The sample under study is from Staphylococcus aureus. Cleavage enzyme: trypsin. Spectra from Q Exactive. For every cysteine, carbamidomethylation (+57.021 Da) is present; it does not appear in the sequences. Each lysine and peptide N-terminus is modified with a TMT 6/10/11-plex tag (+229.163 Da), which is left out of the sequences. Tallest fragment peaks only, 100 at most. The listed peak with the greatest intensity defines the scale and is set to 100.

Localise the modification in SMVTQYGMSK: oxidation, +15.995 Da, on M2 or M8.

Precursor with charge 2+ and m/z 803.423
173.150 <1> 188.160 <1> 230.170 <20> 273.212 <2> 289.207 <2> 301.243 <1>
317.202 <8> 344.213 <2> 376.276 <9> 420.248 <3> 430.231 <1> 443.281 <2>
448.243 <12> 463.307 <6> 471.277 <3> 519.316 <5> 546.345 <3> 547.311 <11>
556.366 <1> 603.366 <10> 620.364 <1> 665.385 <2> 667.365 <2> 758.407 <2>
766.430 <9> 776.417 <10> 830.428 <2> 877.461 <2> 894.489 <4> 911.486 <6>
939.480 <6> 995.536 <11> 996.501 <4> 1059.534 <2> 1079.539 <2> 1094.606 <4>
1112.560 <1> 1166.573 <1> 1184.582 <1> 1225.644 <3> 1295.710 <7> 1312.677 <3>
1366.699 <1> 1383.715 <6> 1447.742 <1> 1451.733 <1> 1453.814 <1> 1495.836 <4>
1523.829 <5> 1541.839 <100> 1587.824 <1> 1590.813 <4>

ion(s): b2 at 448.243, b3 at 547.311 and b5 at 776.417 | fits: M8 | does not fit: M2. Result: site M8, SMVTQYGM[Oxidation]SK.

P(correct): 99%
What each peak is: y1 at 376.276; y2 at 463.307; y4 at 667.365; y5 at 830.428; y7 at 1059.534; b1 at 317.202; b2 at 448.243; b3 at 547.311; b5 at 776.417; b6 at 939.480; b7 at 996.501; y3-CH4SO at 546.345; y4-CH4SO at 603.366; y5-CH4SO at 766.430; y6-CH4SO at 894.489; y7-CH4SO at 995.536; y8-CH4SO at 1094.606; y9-CH4SO at 1225.644; b2-H2O at 430.231; b5-H2O at 758.407; b8-CH4SO at 1079.539; b9-CH4SO at 1166.573; a1 at 289.207; a2 at 420.248; a3 at 519.316; a6 at 911.486; tag ion at 230.170